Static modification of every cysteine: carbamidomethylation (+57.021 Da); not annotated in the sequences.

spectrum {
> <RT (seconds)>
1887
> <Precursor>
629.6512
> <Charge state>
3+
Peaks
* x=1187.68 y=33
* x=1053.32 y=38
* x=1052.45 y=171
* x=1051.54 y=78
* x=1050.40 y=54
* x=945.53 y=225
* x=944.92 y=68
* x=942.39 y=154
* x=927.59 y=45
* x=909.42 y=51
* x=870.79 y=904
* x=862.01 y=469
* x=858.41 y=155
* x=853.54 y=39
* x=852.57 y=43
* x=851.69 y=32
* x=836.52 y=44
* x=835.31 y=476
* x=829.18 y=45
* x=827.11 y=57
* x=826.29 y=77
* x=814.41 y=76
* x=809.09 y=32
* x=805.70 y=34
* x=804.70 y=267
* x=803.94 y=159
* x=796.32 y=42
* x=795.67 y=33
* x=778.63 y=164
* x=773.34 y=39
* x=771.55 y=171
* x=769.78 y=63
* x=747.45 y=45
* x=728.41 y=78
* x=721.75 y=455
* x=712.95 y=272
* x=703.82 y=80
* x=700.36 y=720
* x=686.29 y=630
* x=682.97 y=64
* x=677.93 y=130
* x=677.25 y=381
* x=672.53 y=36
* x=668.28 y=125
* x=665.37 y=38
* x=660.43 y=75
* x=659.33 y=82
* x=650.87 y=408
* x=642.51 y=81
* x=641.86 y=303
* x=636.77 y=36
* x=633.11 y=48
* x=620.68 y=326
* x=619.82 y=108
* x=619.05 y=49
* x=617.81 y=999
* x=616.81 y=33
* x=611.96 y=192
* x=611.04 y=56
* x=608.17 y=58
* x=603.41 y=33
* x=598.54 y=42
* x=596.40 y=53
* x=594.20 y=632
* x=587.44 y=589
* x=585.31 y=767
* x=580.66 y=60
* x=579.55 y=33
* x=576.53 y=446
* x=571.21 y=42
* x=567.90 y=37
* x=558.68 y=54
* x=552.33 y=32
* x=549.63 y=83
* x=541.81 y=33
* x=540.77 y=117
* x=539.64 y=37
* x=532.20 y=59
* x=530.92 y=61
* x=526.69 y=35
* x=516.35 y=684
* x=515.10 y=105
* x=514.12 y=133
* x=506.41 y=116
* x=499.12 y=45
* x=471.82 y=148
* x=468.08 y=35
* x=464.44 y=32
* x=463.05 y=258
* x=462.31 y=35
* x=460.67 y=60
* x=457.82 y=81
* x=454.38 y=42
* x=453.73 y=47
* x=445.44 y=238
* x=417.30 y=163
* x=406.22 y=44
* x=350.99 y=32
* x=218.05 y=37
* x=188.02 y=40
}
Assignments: 445.44 [y4], 516.35 [y5], 587.44 [y6], 700.36 [y7], 771.55 [y8], 858.41 [y9], 945.53 [y10], 728.41 [b7], 942.39 [b9], 471.82 [b9 2+], 1187.68 [b12], 594.20 [b12 2+], 650.87 [b13 2+], 686.29 [b14 2+], 721.75 [b15 2+], 835.31 [b17 2+], 870.79 [b18 2+], 927.59 [y10-H2O], 506.41 [b10-H2O 2+], 585.31 [b12-H2O 2+], 641.86 [b13-H2O 2+], 712.95 [b15-H2O 2+], 862.01 [b18-H2O 2+]
Match: NTHGTGCTLSSAIAANLAK
Assignment confidence: confident
Elemental formula: C77H131N25O28S
Calculated monoisotopic mass: 1885.9316 Da
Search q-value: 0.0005
Organism: Anaerotignum neopropionicum
Neutral mass: 1885.932 Da
Residues whose order the peaks leave open: N1-C7, T8-L9, N16-L17

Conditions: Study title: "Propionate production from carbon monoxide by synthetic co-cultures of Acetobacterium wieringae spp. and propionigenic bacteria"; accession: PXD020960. The study's record names Acetobacterium wieringae and Anaerotignum neopropionicum DSM 3847. Conditions of this sample: strain: Acetobacterium wieringae strain JM + Anaerotignum neopropionicum DSM 3847; material: cell pellet; treatment: carbon monoxide with 20 mM acetate; medium: basal medium with 1 mM formate, 0.1 g/L yeast extract, 20 mM acetate, CO/N2/CO2 (50:30:20) headspace; time: day 15; extract: SDS lysate, in-gel trypsin digest; fraction: gel slice 3. Digestion was done with trypsin. MS instrument: LTQ Orbitrap | fragmentation: CID. Fragment tolerance: 0.5 m/z.